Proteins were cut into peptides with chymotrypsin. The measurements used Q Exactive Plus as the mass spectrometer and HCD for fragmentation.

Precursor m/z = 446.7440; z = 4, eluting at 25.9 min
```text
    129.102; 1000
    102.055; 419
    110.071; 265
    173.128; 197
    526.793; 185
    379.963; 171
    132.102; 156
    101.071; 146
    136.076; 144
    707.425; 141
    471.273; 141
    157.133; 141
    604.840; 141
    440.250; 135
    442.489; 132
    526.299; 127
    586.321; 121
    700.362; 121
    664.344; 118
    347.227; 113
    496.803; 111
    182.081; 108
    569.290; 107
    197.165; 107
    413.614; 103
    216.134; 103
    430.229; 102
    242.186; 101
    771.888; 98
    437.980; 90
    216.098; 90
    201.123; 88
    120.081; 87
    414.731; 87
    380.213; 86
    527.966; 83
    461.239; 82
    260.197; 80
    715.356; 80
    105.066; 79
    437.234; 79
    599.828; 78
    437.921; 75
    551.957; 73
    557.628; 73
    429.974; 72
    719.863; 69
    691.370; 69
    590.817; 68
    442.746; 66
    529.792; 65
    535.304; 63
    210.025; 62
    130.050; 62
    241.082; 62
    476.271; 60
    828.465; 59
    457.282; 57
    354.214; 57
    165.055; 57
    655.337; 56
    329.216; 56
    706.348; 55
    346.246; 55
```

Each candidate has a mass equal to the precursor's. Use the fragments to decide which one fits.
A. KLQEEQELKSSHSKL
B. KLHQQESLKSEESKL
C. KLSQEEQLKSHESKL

KLSQEEQLKSHESKL, choice C. Match counts for b and y ions: 5 for A, 6 for B and 17 for C.

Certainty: almost certain
Peak annotations:
mz,ion
101.071,imm. Q
102.055,imm. E
110.071,imm. H
132.102,y1+
242.186,b2+
260.197,y2+
329.216,b3+
347.227,y3+
414.731,y7++
440.250,b4-NH3+
442.489,p-NH3++++
457.282,b4+
471.273,y8++
476.271,y4+
526.299,y9-H2O++
526.793,y9-NH3++
535.304,y9++
569.290,b5-NH3+
586.321,b5+
590.817,y10-H2O++
599.828,y10++
655.337,y11-H2O++
664.344,y11++
700.362,y6+
715.356,b6+
719.863,y12-NH3++
771.888,y13++
828.465,y7+